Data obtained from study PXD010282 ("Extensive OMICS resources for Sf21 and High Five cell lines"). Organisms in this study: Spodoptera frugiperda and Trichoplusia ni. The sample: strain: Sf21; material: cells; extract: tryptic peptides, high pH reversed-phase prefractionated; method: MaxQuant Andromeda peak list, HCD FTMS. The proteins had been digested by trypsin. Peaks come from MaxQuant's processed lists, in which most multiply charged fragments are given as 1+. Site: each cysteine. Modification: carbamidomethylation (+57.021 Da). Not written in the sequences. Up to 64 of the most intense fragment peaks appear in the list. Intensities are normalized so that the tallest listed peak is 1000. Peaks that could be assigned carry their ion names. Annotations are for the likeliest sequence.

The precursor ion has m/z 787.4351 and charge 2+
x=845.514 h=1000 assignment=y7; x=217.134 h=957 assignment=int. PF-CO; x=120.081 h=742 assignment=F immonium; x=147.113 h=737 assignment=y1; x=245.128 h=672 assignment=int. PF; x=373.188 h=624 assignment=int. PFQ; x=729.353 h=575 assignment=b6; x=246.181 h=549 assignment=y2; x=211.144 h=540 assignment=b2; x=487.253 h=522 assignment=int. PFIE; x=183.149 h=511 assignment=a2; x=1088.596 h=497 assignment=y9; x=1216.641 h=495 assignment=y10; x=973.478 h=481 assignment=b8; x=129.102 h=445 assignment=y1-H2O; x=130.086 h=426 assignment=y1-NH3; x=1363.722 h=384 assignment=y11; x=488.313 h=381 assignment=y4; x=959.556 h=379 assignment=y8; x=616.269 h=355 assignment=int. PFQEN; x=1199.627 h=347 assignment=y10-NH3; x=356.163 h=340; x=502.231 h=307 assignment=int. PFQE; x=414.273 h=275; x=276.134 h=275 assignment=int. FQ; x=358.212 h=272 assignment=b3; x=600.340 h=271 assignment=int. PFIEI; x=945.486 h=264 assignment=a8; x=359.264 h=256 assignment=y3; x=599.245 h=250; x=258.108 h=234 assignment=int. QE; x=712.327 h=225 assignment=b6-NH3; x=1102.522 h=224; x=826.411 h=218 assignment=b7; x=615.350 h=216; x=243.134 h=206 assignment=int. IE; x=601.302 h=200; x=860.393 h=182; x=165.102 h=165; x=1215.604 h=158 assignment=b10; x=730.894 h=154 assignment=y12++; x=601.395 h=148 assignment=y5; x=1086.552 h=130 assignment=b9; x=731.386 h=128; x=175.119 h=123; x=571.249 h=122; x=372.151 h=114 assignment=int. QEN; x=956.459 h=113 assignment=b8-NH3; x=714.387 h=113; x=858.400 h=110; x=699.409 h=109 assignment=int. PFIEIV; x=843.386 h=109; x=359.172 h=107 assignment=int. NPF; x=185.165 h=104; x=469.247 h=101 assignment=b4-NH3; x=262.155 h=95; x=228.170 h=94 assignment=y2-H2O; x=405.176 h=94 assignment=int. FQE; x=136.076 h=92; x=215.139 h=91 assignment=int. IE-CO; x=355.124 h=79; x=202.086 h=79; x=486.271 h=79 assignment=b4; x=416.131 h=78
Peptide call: IPFQENPFIEIVK (99%)
PTMs: none; Formula: C76H116N16O20; Share of listed intensity explained: 84%; Bonds covered: 12 of 12; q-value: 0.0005; Protein's organism: Spodoptera frugiperda; Precursor neutral mass: 1572.856 Da; Residues whose order the peaks leave open: none